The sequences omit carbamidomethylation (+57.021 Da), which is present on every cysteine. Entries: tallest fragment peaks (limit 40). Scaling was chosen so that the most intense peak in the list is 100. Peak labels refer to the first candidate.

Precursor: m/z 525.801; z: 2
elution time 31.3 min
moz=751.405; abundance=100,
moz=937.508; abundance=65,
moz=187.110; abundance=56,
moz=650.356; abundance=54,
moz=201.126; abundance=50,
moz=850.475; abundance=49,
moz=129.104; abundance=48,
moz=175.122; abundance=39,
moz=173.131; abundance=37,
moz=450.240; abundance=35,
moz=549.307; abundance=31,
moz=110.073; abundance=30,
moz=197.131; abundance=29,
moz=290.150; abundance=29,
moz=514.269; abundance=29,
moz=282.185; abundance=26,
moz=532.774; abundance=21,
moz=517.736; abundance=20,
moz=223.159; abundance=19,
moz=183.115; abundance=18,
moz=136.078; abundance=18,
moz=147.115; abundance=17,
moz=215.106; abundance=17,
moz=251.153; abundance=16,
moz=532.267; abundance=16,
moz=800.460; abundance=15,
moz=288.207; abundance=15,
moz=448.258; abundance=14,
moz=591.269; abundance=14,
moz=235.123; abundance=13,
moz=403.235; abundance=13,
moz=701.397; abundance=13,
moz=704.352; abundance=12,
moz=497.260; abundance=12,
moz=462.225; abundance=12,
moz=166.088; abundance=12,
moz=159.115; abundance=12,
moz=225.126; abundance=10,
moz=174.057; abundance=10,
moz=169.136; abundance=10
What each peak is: 175.122 [y1]; 448.258 [y4]; 549.307 [y5]; 650.356 [y6]; 751.405 [y7]; 850.475 [y8]; 937.508 [y9]; 201.126 [b2]; 183.115 [b2-H2O]; 282.185 [b3-H2O]; 173.131 [a2]; 159.115 [int. SV-CO]; 187.110 [int. SV]
Matches:
1. ISVTTTTATR | 99%
PTMs: none | Molecular formula: C43H79N13O17 | Calculated mass: 1049.5717 Da | Explained intensity: 52% | Bond coverage: 7 of 9 | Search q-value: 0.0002

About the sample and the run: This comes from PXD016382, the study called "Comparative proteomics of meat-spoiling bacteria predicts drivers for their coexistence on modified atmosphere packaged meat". Conditions of this sample: material: bacterial cells; medium: meat simulation medium; time: exponential growth phase. Proteolysis: trypsin. MS instrument: Q Exactive HF-X | fragmentation: HCD.